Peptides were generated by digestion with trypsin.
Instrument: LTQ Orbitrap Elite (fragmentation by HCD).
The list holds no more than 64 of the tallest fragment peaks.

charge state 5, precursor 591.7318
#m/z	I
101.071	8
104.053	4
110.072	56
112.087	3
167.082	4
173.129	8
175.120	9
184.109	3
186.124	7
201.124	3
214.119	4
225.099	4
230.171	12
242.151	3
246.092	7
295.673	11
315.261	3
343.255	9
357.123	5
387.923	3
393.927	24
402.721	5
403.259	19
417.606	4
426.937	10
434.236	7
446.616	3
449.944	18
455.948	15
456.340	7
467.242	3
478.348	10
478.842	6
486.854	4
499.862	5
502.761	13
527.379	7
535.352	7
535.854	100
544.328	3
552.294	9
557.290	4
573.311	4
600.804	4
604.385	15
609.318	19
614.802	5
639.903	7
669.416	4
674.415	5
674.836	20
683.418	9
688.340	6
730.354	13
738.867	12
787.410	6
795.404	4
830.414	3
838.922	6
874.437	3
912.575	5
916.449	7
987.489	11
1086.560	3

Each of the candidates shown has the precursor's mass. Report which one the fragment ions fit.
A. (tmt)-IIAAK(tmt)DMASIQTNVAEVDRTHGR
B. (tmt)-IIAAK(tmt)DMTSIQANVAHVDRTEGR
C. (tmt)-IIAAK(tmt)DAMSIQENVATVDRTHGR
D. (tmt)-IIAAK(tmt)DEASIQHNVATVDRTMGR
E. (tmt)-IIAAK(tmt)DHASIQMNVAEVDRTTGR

The answer is (tmt)-IIAAK(tmt)DHASIQMNVAEVDRTTGR, option E. Ion matches (b and y): 6 for A, 6 for B, 6 for C, 6 for D and 23 for E.

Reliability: almost certain, 99%
Peaks accounted for: imm. Q = 101.071, imm. M = 104.053, imm. H = 110.072, imm. R-17 = 112.087, SI-28 internal = 173.129, y1 = 175.120, NV-28 internal = 186.124, SI internal = 201.124, NV internal = 214.119, tag ion = 230.171, IQ internal = 242.151, MN internal = 246.092, y5(2+) = 295.673, a1 = 315.261, b1 = 343.255, y7(2+) = 402.721, b7(3+) = 403.259, b8(3+) = 426.937, y4 = 434.236, b9(3+) = 455.948, b2 = 456.340, y8(2+) = 467.242, y9(2+) = 502.761, b3 = 527.379, b6(2+) = 535.854, AK(tmt)D internal = 544.328, y10(2+) = 552.294, y5-17 = 573.311, y11-17(2+) = 600.804, b7(2+) = 604.385, y11(2+) = 609.318, b8(2+) = 639.903, b9-18(2+) = 674.415, y12(2+) = 674.836, b9(2+) = 683.418, y6-17 = 688.340, y13-17(2+) = 730.354, y13(2+) = 738.867, y7-17 = 787.410, y14(2+) = 795.404, y15-17(2+) = 830.414, y15(2+) = 838.922, y16(2+) = 874.437, y8-17 = 916.449, y9-17 = 987.489, y10-17 = 1086.560